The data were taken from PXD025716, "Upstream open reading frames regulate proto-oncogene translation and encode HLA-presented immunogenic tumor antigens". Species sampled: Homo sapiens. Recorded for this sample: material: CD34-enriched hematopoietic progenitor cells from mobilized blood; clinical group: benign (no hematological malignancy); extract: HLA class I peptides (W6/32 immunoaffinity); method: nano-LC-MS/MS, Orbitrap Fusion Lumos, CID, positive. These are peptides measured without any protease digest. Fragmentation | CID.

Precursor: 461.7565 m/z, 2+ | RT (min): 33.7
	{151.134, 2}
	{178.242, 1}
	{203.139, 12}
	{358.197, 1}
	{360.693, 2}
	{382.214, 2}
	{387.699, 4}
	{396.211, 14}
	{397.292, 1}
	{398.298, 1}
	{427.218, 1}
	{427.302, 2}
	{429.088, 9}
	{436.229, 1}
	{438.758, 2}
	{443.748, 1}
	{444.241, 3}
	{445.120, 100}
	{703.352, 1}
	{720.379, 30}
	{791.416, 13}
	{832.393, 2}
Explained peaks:
203.139	y2
436.229	b4
720.379	b7
360.693	b7 2+
791.416	b8
396.211	b8 2+
703.352	b7-NH3
387.699	b8-NH3 2+
Interpretation: AHVQNGIAL - strong
Mods: none
Chemical formula: C40H67N13O12
Error: -5.2 ppm
Share of listed intensity explained: 37%
Cleavages seen: 3 of 8
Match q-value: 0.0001
Taxon: Homo sapiens
Observed mass: 921.498 Da